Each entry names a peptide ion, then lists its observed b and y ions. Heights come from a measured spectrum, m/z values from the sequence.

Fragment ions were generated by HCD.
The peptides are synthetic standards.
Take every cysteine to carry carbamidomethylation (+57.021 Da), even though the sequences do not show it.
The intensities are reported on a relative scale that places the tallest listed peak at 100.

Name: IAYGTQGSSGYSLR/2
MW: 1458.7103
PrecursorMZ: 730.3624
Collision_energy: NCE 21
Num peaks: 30
175.119 4 y(1)+
185.128 11 b(2)+
288.203 2 y(2)+
348.192 8 b(3)+
375.235 8 y(3)+
405.213 5 b(4)+
477.736 1 y(9)++
506.261 5 b(5)+
528.259 3 y(10)++
538.298 2 y(4)+
556.770 3 y(11)++
595.320 7 y(5)+
634.320 11 b(6)+
638.302 100 y(12)++
673.820 14 y(13)++
682.352 10 y(6)+
691.341 3 b(7)+
769.384 8 y(7)+
778.373 2 b(8)+
826.405 36 y(8)+
865.405 2 b(9)+
922.427 1 b(10)+
954.464 17 y(9)+
1055.512 9 y(10)+
1085.490 2 b(11)+
1112.533 20 y(11)+
1172.522 1 b(12)+
1275.596 7 y(12)+
1285.606 1 b(13)+
1346.634 1 y(13)+

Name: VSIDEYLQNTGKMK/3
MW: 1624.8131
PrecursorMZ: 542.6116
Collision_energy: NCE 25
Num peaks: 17
147.113 13 y(1)+
187.108 23 b(2)+
278.153 4 y(2)+
415.219 2 b(4)+
460.255 2 y(8)++
463.270 4 y(4)+
541.787 7 y(9)++
564.317 4 y(5)+
606.308 12 y(10)++
663.822 54 y(11)++
678.360 10 y(6)+
720.364 67 y(12)++
763.880 100 y(13)++
806.419 9 y(7)+
919.503 6 y(8)+
1082.566 3 y(9)+
1326.636 2 y(11)+

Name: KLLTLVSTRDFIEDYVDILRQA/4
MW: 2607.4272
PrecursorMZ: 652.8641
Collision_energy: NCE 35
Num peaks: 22
218.114 3 y(2)+
242.186 4 b(2)+
300.695 2 y(5)++
355.270 6 b(3)+
374.215 15 y(3)+
456.318 3 b(4)+
487.299 47 y(4)+
506.829 1 b(9)++
564.343 5 b(10)++
569.402 11 b(5)+
600.383 29 y(5)+
637.877 16 b(11)++
668.471 6 b(6)+
694.419 14 b(12)++
715.410 100 y(6)+
758.940 12 b(13)++
814.478 16 y(7)+
816.454 93 b(14)++
840.467 1 b(21)+++
897.985 18 b(15)++
1005.033 9 b(17)++
1092.568 2 y(9)+

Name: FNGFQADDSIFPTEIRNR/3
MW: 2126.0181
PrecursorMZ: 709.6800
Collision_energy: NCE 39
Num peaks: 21
175.119 65 y(1)+
262.119 54 b(2)+
279.677 11 y(4)++
289.162 11 y(2)+
319.140 56 b(3)+
443.249 49 y(7)++
445.263 4 y(3)+
516.783 36 y(8)++
558.347 17 y(4)+
573.325 12 y(9)++
616.841 100 y(10)++
674.354 59 y(11)++
687.390 4 y(5)+
731.868 14 y(12)++
767.386 35 y(13)++
788.437 4 y(6)+
831.416 15 y(14)++
885.490 38 y(7)+
904.950 5 y(15)++
933.461 17 y(16)++
1032.558 18 y(8)+

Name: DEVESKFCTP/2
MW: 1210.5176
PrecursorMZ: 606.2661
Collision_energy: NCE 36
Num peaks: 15
116.071 70 y(1)+
217.118 16 y(2)+
245.077 100 b(2)+
344.145 14 b(3)+
377.149 2 y(3)+
473.188 6 b(4)+
524.217 1 y(4)+
560.220 3 b(5)+
688.315 1 b(6)+
739.344 6 y(6)+
835.383 5 b(7)+
868.387 6 y(7)+
967.455 2 y(8)+
995.414 2 b(8)+
1096.462 1 b(9)+

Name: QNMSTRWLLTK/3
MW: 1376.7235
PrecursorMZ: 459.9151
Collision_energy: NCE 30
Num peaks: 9
147.113 100 y(1)+
248.160 59 y(2)+
361.245 17 y(3)+
459.282 33 y(7)++
474.329 5 y(4)+
502.798 69 y(8)++
568.318 39 y(9)++
616.316 7 b(10)++
625.340 17 y(10)++

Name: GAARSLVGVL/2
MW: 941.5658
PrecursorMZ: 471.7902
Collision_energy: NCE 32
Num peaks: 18
129.066 1 b(2)+
132.102 30 y(1)+
200.103 1 b(3)+
231.170 5 y(2)+
278.664 1 b(6)++
288.192 1 y(3)+
328.198 1 b(7)++
356.204 2 b(4)+
356.709 2 b(8)++
387.260 1 y(4)+
406.243 1 b(9)++
443.236 2 b(5)+
556.320 8 b(6)+
655.389 20 b(7)+
712.410 100 b(8)+
743.477 1 y(7)+
811.478 31 b(9)+
814.515 2 y(8)+

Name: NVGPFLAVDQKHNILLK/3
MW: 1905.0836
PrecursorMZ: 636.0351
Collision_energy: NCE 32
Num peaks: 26
147.113 50 y(1)+
187.144 8 y(3)++
214.119 81 b(2)+
260.197 19 y(2)+
271.140 15 b(3)+
369.237 3 y(6)++
373.281 12 y(3)+
486.365 4 y(4)+
497.314 4 y(8)++
554.827 7 y(9)++
600.408 6 y(5)+
604.362 8 y(10)++
639.880 39 y(11)++
696.422 21 y(12)++
737.467 18 y(6)+
769.956 13 y(13)++
798.451 3 b(8)+
818.483 46 y(14)++
846.993 100 y(15)++
865.562 6 y(7)+
993.620 7 y(8)+
1108.647 14 y(9)+
1207.716 12 y(10)+
1278.753 18 y(11)+
1391.837 7 y(12)+
1538.905 4 y(13)+

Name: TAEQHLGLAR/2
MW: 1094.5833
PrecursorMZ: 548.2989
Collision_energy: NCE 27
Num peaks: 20
173.092 46 b(2)+
175.119 21 y(1)+
246.156 13 y(2)+
302.135 22 b(3)+
333.706 19 y(6)++
359.240 5 y(3)+
397.735 21 y(7)++
416.262 82 y(4)+
430.193 11 b(4)+
462.257 100 y(8)++
497.775 43 y(9)++
529.346 64 y(5)+
567.252 31 b(5)+
666.405 82 y(6)+
680.336 30 b(6)+
737.358 9 b(7)+
794.463 38 y(7)+
850.442 11 b(8)+
921.479 8 b(9)+
923.506 36 y(8)+

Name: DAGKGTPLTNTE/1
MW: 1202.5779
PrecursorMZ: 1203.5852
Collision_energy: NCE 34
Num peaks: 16
148.060 3 y(1)+
187.071 3 b(2)+
249.108 5 y(2)+
372.188 4 b(4)+
429.209 6 b(5)+
464.199 11 y(4)+
530.257 33 b(6)+
674.336 100 y(6)+
740.394 12 b(8)+
775.383 6 y(7)+
832.405 5 y(8)+
841.441 7 b(9)+
955.484 9 b(10)+
960.500 8 y(9)+
1017.521 9 y(10)+
1056.532 7 b(11)+

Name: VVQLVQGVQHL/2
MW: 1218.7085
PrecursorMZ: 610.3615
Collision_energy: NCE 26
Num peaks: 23
132.102 1 y(1)+
199.144 49 b(2)+
269.161 21 y(2)+
327.203 100 b(3)+
390.722 5 y(7)++
397.219 14 y(3)+
440.287 57 b(4)+
447.264 1 y(8)++
496.288 8 y(4)+
511.293 39 y(9)++
539.355 22 b(5)+
544.814 2 b(10)++
553.309 64 y(5)+
560.827 8 y(10)++
667.414 5 b(6)+
681.368 44 y(6)+
724.435 3 b(7)+
780.436 63 y(7)+
823.504 2 b(8)+
893.520 52 y(8)+
951.562 1 b(9)+
1021.579 30 y(9)+
1120.647 2 y(10)+

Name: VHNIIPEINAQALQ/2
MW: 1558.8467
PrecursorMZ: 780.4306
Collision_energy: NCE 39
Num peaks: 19
147.076 78 y(1)+
237.135 80 b(2)+
260.160 31 y(2)+
331.198 2 y(3)+
351.178 96 b(3)+
402.224 3 b(7)++
458.766 4 b(8)++
459.256 4 y(4)+
464.262 100 b(4)+
515.788 4 b(9)++
551.306 7 b(10)++
577.346 84 b(5)+
674.398 2 b(6)+
803.441 26 b(7)+
916.525 11 b(8)+
1030.568 3 b(9)+
1101.605 4 b(10)+
1229.664 1 b(11)+
1300.701 1 b(12)+

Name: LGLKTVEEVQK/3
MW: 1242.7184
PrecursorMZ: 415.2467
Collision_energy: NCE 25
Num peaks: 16
147.113 10 y(1)+
171.113 8 b(2)+
275.171 5 y(2)+
374.240 8 y(3)+
480.772 19 y(8)++
503.282 12 y(4)+
513.340 2 b(5)+
537.314 13 y(9)++
565.824 100 y(10)++
612.408 3 b(6)+
632.325 13 y(5)+
731.393 8 y(6)+
741.451 3 b(7)+
832.441 19 y(7)+
870.493 2 b(8)+
960.536 3 y(8)+

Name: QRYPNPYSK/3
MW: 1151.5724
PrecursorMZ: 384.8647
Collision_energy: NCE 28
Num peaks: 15
147.113 26 y(1)+
199.108 2 y(3)++
224.619 6 b(3)++
234.145 47 y(2)+
247.634 53 y(4)++
273.145 3 b(4)++
285.167 27 b(2)+
330.167 2 b(5)++
397.208 36 y(3)+
448.230 91 b(3)+
494.261 100 y(4)+
512.764 6 y(8)++
545.283 8 b(4)+
608.304 6 y(5)+
659.326 36 b(5)+